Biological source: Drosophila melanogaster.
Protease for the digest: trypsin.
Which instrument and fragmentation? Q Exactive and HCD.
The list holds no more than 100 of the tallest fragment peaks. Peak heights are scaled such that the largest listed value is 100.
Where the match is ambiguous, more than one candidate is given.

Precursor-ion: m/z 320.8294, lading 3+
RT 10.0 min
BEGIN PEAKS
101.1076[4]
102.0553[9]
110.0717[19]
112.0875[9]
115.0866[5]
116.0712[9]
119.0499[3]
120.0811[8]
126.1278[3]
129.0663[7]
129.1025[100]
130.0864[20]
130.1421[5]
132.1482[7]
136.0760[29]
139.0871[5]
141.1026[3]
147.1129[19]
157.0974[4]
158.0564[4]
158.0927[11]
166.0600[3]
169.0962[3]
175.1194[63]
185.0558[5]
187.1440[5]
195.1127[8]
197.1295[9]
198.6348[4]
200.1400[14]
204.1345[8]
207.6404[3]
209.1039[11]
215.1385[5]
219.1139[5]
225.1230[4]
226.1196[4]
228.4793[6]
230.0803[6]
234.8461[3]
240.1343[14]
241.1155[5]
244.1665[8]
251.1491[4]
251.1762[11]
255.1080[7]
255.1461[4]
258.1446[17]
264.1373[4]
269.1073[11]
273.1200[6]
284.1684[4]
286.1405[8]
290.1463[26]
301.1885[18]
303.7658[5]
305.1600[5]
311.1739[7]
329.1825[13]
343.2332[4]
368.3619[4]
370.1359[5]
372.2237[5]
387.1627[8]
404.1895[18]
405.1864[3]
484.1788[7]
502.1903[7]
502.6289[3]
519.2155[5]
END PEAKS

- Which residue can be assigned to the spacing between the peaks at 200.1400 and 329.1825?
  The residue mass of glutamate (E) is 129.0426, which matches the gap of 129.0425.

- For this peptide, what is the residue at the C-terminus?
  The residue is arginine (R).

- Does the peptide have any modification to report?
  Nope.

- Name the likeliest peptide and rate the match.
  AKELDNDR
Assignment confidence: firm, 99%

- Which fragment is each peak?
  y1 = 175.1194, y2 = 290.1463, y3 = 404.1895, y4 = 519.2155, b2 = 200.1400, b3 = 329.1825, y1-NH3 = 158.0927, y2-NH3 = 273.1200, y3-NH3 = 387.1627, y4-NH3 = 502.1903, b3-H2O = 311.1739, a3 = 301.1885, K immonium = 101.1076, E immonium = 102.0553, R-NH3 immonium = 112.0875

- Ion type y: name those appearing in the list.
  y1, y2, y3 and y4.

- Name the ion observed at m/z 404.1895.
  m/z 404.1895 represents y3, namely the last 3 residues (NDR), charge 1+.